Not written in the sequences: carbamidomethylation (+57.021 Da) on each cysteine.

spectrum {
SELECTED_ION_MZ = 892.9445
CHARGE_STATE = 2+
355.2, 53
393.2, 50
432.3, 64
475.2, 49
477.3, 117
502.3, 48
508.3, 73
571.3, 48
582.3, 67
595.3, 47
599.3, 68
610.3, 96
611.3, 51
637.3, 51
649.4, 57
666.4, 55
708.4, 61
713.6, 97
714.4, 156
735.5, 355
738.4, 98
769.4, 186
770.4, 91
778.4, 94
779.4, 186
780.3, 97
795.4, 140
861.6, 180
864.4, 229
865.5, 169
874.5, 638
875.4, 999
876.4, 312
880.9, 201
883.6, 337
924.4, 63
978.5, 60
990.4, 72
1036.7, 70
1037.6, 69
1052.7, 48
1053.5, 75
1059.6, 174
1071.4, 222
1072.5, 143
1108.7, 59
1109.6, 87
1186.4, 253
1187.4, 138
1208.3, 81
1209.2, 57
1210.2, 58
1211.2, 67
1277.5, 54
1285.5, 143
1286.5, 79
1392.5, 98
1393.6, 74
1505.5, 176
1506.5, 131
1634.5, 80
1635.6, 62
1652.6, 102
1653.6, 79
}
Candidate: K(+4)FGYVDFESAEDLEK(+4)
Reliability: 99%
Mods: a SILAC label on K1 and a SILAC label on K15 | Elemental formula: C81H109[2H]8N17O28 | Calculated monoisotopic mass: 1783.8756 Da | Mass error: -0.7 ppm | Matched intensity: 35% | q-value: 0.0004 | Source protein: Nucleolin (NCL, P19338) | Residues: 348-362 | Precursor neutral mass: 1783.874 Da
Interpreted peaks: precursor-H2O++ at 883.6, y10+ at 1186.4, y9+ at 1071.4, y13+ or b13+ at 1505.5, b9-H2O+ at 1059.6, b6+ at 714.4, y11+ at 1285.5, y9+ iso1 at 1072.5, y7+ at 795.4, y10+ iso1 at 1187.4, y14+ at 1652.6, b12+ at 1392.5, y11+ iso1 at 1286.5, y14+ iso1 at 1653.6, y9-H2O+ at 1053.5, b12+ iso1 at 1393.6, y4+ at 508.3, b8+ at 990.4, b5+ at 599.3, b5-NH3+ at 582.3, y8+ at 924.4, y6+ at 708.4, b11+ at 1277.5, y5+ at 637.3, y3+ at 393.2, a5+ at 571.3

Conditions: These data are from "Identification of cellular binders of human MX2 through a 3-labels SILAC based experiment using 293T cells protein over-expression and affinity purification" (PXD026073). The material is from Homo sapiens. SILAC-labelled 293T cells transfected with tagged constructs; streptavidin affinity purification; pooled samples on SDS-PAGE, in-gel trypsin digestion; nanoLC C18 reversed phase, Orbitrap Velos Pro, data-dependent Top20 CID. Experimental condition: strain: 293T; material: cell lysate; extract: streptavidin affinity purification. Proteins were subjected to digestion with trypsin. Instrument of acquisition: LTQ Orbitrap Velos. MS2 resolution: low (0.5 m/z tolerance).